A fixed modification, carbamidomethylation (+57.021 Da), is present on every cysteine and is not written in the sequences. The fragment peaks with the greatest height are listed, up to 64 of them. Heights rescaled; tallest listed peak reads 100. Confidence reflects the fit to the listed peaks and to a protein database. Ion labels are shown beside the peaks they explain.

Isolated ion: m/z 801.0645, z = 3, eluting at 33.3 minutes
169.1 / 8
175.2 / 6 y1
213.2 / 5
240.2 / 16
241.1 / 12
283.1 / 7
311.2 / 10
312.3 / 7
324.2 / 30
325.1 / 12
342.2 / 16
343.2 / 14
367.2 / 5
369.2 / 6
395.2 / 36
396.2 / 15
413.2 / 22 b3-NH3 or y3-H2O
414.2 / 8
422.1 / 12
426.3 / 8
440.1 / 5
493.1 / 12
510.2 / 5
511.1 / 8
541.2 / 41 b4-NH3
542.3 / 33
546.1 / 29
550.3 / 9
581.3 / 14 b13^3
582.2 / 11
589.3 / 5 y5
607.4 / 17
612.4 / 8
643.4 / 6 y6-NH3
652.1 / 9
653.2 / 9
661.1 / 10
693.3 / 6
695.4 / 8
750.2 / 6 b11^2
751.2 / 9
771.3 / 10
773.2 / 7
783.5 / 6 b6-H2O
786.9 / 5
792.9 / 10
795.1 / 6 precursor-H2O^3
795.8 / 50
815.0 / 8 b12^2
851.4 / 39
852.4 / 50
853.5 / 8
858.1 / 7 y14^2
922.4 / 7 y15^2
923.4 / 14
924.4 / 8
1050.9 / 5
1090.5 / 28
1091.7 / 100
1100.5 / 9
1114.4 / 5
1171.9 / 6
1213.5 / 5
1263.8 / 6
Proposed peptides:
* RLCQENQWLRDELAGTQQR	0.90
Mods: only the fixed ones | Molecular formula: C99H161N35O33S | Precursor mass error: -0.0 ppm | Explained intensity: 15% | From protein: Kinesin light chain 4 (KLC4, Q9NSK0) | Measured neutral mass: 2400.172 Da

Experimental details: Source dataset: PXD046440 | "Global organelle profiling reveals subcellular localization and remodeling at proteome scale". The study covers Homo sapiens and Human coronavirus OC43. The study maps the subcellular location of human proteins by immuno-capture of organelles and subcellular structures from HEK293 cells carrying CRISPR-introduced endogenous tags, followed by mass spectrometry. It also profiles how protein localization changes after infection with coronavirus OC43. A centrifugation-based nuclear/organelle/cytosol fractionation complements the immunoprecipitations. Experimental condition: strain: HEK293; material: cells. Cleavage enzyme: trypsin. MS instrument: Orbitrap Fusion Lumos | fragmentation: HCD. Expect fragment mass errors of up to 0.5 m/z.